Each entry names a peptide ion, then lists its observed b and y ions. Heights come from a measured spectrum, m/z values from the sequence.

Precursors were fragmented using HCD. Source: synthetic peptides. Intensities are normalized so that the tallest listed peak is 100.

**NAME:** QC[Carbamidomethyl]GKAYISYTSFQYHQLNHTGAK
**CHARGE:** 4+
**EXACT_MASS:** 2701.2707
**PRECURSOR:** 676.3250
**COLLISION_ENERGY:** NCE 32
m/z | intensité | attribution
147.113 | 18 | y1
275.171 | 17 | y3
376.219 | 26 | y4
513.278 | 11 | y5
584.797 | 13 | y10(2+)
627.321 | 22 | y6
708.313 | 21 | b6
722.360 | 33 | y12(2+)
740.405 | 18 | y7
765.876 | 63 | y13(2+)
805.401 | 12 | y21(3+)
816.400 | 100 | y14(2+)
821.397 | 10 | b7
868.464 | 29 | y8
897.932 | 38 | y15(2+)
941.448 | 67 | y16(2+)
997.990 | 15 | y17(2+)
1005.522 | 18 | y9
1168.586 | 14 | y10

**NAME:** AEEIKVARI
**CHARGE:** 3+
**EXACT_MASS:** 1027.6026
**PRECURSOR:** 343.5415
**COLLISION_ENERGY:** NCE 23
m/z | intensité | attribution
132.102 | 21 | y1
201.087 | 57 | b2
229.658 | 7 | y4(2+)
288.203 | 6 | y2
293.705 | 30 | y5(2+)
330.130 | 11 | b3
350.247 | 13 | y6(2+)
359.240 | 75 | y3
458.309 | 100 | y4
479.290 | 19 | y8(2+)
586.404 | 51 | y5
699.488 | 14 | y6

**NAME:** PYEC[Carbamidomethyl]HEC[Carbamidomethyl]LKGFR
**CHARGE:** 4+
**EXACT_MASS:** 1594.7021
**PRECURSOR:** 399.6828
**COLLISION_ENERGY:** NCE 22
m/z | intensité | attribution
161.597 | 1 | y2(2+)
175.119 | 2 | y1
190.108 | 2 | y3(2+)
254.156 | 1 | y4(2+)
261.123 | 4 | b2
310.698 | 1 | y5(2+)
322.187 | 2 | y2
344.131 | 4 | b5(2+)
349.512 | 3 | y8(3+)
379.209 | 25 | y3
390.166 | 4 | b3
390.713 | 6 | y6(2+)
402.855 | 20 | y9(3+)
406.507 | 2 | b9(3+)
408.653 | 3 | b6(2+)
425.515 | 1 | b10(3+)
445.869 | 12 | y10(3+)
455.234 | 13 | y7(2+)
474.537 | 1 | b11(3+)
488.668 | 13 | b7(2+)
500.224 | 100 | y11(3+)
507.304 | 4 | y4
523.764 | 9 | y8(2+)
545.210 | 2 | b8(2+)
550.197 | 1 | b4
603.779 | 13 | y9(2+)
609.258 | 1 | b9(2+)
620.388 | 1 | y5
668.300 | 5 | y10(2+)
687.255 | 1 | b5
780.419 | 1 | y6
816.298 | 1 | b6
909.461 | 1 | y7
976.329 | 1 | b7

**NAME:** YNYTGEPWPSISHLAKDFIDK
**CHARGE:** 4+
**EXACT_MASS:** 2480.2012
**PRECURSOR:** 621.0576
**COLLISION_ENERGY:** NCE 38
m/z | intensité | attribution
147.113 | 49 | y1
262.140 | 54 | y2
278.114 | 69 | b2
375.224 | 12 | y3
441.177 | 16 | b3
475.271 | 6 | y8(2+)
490.937 | 15 | y13(3+)
522.292 | 34 | y4
542.225 | 6 | b4
543.801 | 11 | y9(2+)
587.317 | 21 | y10(2+)
599.246 | 5 | b5
637.319 | 9 | y5
643.859 | 18 | y11(2+)
687.375 | 29 | y12(2+)
728.289 | 19 | b6
735.901 | 100 | y13(2+)
765.414 | 26 | y6
828.941 | 9 | y14(2+)
836.451 | 33 | y7
949.535 | 30 | y8
1086.594 | 11 | y9
1173.626 | 16 | y10

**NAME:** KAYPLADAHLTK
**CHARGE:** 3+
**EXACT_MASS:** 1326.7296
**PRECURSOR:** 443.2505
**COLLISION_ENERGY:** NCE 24
m/z | intensité | attribution
147.113 | 33 | y1
200.139 | 5 | b2
230.631 | 5 | b4(2+)
248.160 | 11 | y2
249.655 | 12 | y4(2+)
285.174 | 39 | y5(2+)
287.173 | 6 | b5(2+)
342.687 | 16 | y6(2+)
361.245 | 9 | y3
363.203 | 25 | b3
378.206 | 15 | y7(2+)
460.255 | 44 | b4
483.274 | 100 | y9(2+)
484.253 | 19 | b9(2+)
498.303 | 11 | y4
564.806 | 52 | y10(2+)
569.341 | 24 | y5
573.340 | 40 | b5
600.325 | 26 | y11(2+)
684.367 | 55 | y6
755.405 | 69 | y7
759.404 | 27 | b7
868.489 | 12 | y8
965.541 | 17 | y9